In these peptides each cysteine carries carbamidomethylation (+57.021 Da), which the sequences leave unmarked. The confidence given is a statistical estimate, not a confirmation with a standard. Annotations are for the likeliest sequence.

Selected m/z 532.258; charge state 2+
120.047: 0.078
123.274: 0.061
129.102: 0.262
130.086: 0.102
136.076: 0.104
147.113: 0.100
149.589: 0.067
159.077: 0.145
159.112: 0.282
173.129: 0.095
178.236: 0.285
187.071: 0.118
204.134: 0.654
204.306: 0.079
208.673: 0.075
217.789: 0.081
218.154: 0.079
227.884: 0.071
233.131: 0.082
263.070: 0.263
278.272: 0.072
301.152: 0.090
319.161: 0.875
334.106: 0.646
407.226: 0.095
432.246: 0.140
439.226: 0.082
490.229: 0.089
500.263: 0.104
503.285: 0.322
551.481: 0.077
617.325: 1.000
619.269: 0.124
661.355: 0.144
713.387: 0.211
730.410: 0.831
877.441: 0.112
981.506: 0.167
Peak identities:
y1 147.113
y2 204.134
y3 319.161
y4 432.246
y5 503.285
y6 617.325
y7 730.410
y8 877.441
y8(2+) 439.226
b2 187.071
b3 334.106
y1-18 129.102
y1-17 130.086
y3-18 301.152
y7-17 713.387
y8-64(2+) 407.226
a2 159.077
int DM[Oxidation] 263.070
Ranking:
  ADM[Oxidation]INALN[Deamidated]GK (prob. 99%)
Modified residues: oxidation on M3 and deamidation on N8 | Backbone bonds with an ion: 8 of 9 | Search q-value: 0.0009 | Protein match: DNA polymerase alpha subunit B (LOC113498921, A0A7E5W2Z9) | Organism: Trichoplusia ni | Residues the ladder does not order: A1-D2

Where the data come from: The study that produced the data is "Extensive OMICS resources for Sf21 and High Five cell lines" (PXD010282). Species listed for the study: Spodoptera frugiperda and Trichoplusia ni. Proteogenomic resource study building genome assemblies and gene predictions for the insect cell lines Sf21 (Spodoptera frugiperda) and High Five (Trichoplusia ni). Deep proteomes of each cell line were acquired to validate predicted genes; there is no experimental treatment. Sample details: strain: High Five; material: cells; extract: tryptic peptides, high pH reversed-phase prefractionated; method: MaxQuant Andromeda peak list, HCD FTMS. Enzyme: trypsin. The software merged each recognised isotope cluster into one peak at charge 1.